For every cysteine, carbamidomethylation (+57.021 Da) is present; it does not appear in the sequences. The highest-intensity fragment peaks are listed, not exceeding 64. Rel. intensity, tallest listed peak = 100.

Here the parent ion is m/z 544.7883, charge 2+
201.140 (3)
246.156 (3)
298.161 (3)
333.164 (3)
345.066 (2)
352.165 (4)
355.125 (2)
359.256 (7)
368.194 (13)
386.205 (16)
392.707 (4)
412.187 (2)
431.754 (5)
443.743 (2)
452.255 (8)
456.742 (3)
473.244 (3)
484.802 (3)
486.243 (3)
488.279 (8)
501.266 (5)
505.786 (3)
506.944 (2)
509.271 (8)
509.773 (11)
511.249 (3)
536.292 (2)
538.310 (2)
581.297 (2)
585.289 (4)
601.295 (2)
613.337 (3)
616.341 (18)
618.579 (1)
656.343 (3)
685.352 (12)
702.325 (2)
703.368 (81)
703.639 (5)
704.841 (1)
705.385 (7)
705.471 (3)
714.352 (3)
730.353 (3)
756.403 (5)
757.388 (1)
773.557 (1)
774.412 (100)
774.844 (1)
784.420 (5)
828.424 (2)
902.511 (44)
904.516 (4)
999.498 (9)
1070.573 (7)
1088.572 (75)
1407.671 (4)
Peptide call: ADKASQELAR
Conf.: 99%
Alternative assignments: nothing close
Mods: none
Explained intensity: 70%
Bond coverage: 7 of 9
Taxon: Flavobacterium johnsoniae
Measured neutral mass: 1087.562 Da
Order not fixed by the main ion series: E7-L8, A9-R10
Peak identities:
ion	m/z
y2+ +AR	246.16
y4+ +EL	488.28
y5+ +Q	616.34
y6+ +S	703.37
y7+ +A	774.41
y8+ +K	902.51
y9++ +D	509.27
b4+	386.21
b5+ +S	473.24
b6+ +Q	601.30
y7-H2O+	756.40
y7-NH3+	757.39
b4-H2O+	368.19
precursor+	1088.57

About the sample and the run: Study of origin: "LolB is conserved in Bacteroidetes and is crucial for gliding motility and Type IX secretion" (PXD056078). The sample comes from Flavobacterium johnsoniae. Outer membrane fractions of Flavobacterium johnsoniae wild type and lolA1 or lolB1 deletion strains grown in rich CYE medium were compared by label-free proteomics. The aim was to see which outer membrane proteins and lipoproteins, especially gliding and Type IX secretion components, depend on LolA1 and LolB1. Proteins were cut into peptides with trypsin. Note that the instrument was timsTOF Pro.